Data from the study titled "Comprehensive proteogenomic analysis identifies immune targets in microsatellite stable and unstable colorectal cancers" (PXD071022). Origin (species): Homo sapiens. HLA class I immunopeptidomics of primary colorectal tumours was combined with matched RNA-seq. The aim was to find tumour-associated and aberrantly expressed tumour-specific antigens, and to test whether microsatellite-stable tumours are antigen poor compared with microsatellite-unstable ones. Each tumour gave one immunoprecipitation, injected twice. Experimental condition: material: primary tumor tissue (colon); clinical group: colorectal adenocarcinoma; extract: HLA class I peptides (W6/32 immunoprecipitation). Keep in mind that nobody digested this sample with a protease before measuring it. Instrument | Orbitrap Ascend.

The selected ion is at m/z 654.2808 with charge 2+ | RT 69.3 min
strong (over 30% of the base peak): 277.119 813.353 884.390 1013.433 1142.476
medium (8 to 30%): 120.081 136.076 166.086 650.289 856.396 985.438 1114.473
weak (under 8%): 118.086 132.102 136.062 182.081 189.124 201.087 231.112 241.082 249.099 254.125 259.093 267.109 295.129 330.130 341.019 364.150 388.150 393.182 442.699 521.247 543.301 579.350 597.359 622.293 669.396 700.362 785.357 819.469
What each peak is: y1 +F = 166.086, y2 +E = 295.129, b4 = 521.247, b5 +E = 650.289, b6 +Y = 813.353, b7 +A = 884.390, b7²⁺ = 442.699, b8 +E = 1013.433, b9 +E = 1142.476, y2-H2O = 277.119, b2-NH3 = 254.125, a5 = 622.293, a6 = 785.357, a7 = 856.396, a8 = 985.438, a9 = 1114.473, internal AE = 201.087, internal EE-H2O = 241.082, internal EE = 259.093, internal AEE = 330.130, internal EYA = 364.150, imm F = 120.081, imm Y = 136.076
What it could be:
1. NRYSEYAEEF 99%
Modified residues: none
Formula: C58H78N14O21
Calculated monoisotopic mass: 1306.5466 Da
Error: +0.3 ppm
Bond coverage: 6 of 9
From protein: Phosphatidylinositol-3,5-bisphosphate 3-phosphatase MTMR6 (MTMR6, Q9Y217)
Protein positions: 593-602
Taxon: Homo sapiens
Neutral mass: 1306.547 Da
Residues the ladder does not order: N1-S4